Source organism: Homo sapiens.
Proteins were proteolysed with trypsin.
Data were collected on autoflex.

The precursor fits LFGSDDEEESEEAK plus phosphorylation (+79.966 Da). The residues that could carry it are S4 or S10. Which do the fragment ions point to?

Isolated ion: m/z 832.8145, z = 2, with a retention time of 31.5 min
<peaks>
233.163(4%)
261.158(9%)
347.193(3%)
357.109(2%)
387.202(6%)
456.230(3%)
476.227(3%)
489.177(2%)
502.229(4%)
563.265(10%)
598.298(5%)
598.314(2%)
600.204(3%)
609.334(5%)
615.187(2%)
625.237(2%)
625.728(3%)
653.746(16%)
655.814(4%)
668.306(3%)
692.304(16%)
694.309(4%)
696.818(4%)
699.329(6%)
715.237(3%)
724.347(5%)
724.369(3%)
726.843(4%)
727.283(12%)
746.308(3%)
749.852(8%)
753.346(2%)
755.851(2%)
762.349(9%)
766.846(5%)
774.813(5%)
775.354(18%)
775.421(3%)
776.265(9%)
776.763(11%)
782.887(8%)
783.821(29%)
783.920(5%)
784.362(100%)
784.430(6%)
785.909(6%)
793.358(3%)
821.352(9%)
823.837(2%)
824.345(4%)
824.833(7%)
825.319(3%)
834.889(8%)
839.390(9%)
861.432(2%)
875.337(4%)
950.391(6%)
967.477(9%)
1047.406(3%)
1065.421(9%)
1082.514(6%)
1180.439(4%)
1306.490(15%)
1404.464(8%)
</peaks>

It sits on S4: LFGS[Phospho]DDEEESEEAK. The site that agrees with y5 at 563.265, y6 at 692.304 and y7 at 821.352 is S4 and not S10.

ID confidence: 99%
Annotation:
783.821 → parent-H3PO4 2+
653.746 → y12-H3PO4 2+
692.304 → y6
1306.490 → y12-H3PO4
727.283 → y13-H3PO4 2+
776.763 → y13 2+ isotope
563.265 → y5
776.265 → y13 2+
261.158 → b2
821.352 → y7
1065.421 → y9
1404.464 → y12
950.391 → y8
387.202 → b4-H3PO4
1180.439 → y10
502.229 → b5-H3PO4
875.337 → b8-H3PO4
233.163 → a2
746.308 → b7-H3PO4
476.227 → y4
1047.406 → y9-H2O
600.204 → b5
347.193 → y3
715.237 → b6
625.237 → y11-H3PO4 2+